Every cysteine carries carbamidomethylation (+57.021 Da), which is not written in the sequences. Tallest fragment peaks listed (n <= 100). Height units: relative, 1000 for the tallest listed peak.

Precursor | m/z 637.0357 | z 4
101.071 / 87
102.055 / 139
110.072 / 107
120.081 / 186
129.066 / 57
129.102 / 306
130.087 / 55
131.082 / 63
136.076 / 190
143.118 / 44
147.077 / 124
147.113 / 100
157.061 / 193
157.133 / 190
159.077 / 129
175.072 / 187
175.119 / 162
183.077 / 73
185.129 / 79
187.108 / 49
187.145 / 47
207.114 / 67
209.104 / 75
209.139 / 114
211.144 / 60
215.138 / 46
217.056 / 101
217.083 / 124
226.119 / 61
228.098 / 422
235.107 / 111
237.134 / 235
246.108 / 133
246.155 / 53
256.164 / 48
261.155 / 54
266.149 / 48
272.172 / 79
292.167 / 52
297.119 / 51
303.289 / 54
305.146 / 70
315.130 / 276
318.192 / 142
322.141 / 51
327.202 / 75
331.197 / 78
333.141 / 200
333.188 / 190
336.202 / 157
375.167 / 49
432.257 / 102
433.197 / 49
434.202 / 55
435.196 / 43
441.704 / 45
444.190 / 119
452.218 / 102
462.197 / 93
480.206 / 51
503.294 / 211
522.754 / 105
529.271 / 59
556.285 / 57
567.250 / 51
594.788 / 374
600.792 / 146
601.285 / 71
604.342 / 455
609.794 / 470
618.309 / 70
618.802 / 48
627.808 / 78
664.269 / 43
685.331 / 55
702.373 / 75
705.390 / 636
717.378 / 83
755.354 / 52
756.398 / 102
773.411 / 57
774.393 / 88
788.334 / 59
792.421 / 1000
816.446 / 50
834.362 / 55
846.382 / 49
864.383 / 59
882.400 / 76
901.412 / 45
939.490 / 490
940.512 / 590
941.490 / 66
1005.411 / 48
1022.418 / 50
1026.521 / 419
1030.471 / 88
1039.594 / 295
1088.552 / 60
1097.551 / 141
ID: AIAHYEQSADYYKGEESN(-nh3)SSANK
Estimated probability: 0.30
Other contenders: AIAHYEQSADYYKGEESNSSAN(-nh3)K (prob. 0.05)
Precursor neutral mass: 2544.114 Da
Labelled peaks, assuming the first:
147.11 y1 +K
261.16 y2 +N
131.08 y2^2
1005.41 y10
567.25 y11^2 +K
185.13 b2 +AI
256.16 b3 +A
556.29 b5 +HY
685.33 b6 +E
129.10 y1-H2O
130.09 y1-NH3
882.40 b8-H2O
441.70 b8-H2O^2
157.13 a2
101.07 immonium Q
102.06 immonium E
110.07 immonium H
136.08 immonium Y

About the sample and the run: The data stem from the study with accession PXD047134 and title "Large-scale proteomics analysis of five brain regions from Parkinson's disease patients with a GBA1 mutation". Material from Homo sapiens was analysed. Recorded for this sample: material: brain tissue; clinical group: control. Digestion protease: trypsin. MS2 spectra: HCD, acquired on Q Exactive HF.